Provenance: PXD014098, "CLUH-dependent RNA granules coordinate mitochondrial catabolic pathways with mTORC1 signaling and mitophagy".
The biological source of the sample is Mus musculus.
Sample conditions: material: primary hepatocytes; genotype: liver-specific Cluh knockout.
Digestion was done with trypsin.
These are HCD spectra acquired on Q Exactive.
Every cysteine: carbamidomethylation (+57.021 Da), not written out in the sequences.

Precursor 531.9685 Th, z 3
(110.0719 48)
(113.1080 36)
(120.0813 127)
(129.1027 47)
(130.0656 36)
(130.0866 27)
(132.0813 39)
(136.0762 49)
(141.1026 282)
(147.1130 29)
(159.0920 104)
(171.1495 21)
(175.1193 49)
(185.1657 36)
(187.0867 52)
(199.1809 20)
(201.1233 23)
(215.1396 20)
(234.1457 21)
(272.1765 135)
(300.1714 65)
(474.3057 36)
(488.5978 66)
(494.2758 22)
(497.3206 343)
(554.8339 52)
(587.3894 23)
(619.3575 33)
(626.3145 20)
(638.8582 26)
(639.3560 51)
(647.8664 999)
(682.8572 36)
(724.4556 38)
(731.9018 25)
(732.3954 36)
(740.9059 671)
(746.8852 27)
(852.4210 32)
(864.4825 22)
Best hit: IWGEDLRHLIVSR 0.99
Modified residues: none
Calculated mass: 1592.8787 Da
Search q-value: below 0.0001
Organism: Mus musculus
Order not fixed by the main ion series: L6-H8, I10-S12
Peak labels: 110.0719 immonium H, 159.0920 immonium W, 175.1193 y1, 272.1765 a2, 300.1714 b2, 474.3057 y4, 494.2758 y12³⁺, 497.3206 y8²⁺, 554.8339 y9²⁺, 587.3894 y5, 619.3575 y10²⁺, 638.8582 y11-H2O²⁺, 639.3560 y11-NH3²⁺, 647.8664 y11²⁺, 731.9018 y12-H2O²⁺, 732.3954 y12-NH3²⁺, 740.9059 y12²⁺